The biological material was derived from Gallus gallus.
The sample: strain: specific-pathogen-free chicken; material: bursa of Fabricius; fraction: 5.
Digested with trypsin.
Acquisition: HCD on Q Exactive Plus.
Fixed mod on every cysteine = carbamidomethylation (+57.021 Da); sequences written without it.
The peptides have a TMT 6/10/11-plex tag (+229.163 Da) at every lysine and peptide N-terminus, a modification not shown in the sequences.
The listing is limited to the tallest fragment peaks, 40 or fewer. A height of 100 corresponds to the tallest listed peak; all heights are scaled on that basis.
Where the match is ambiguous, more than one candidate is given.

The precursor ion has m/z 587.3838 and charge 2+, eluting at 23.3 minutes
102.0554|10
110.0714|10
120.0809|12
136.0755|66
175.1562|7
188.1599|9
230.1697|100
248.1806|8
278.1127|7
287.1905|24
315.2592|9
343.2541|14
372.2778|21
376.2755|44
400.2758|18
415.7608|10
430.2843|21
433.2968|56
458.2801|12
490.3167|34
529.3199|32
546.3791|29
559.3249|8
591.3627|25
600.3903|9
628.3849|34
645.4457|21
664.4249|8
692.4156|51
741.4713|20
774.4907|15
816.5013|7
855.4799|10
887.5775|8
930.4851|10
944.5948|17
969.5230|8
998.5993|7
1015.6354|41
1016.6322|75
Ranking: {"GIEVLGK": 0.50, "GLEVIGK": 0.50}
I/L variants: identical fragment masses.
Observed mass: 1172.753 Da
Peaks accounted for for the leading candidate: Imm-E (102.0554), tag ion (230.1697), b1 (287.1905), a2 (372.2778), y1 (376.2755), b2 (400.2758), y2 (433.2968), b3 (529.3199), y3 (546.3791), a4 (600.3903), b4 (628.3849), y4 (645.4457), b5 (741.4713), y5 (774.4907), y6 (887.5775)
Likely co-fragmented peptide: ISVYYNEATGGK/3 at m/z 587.33, with b2 (430.2843), y3 (490.3167), y4 (591.3627), b4 (692.4156), b5 (855.4799), b6 (969.5230)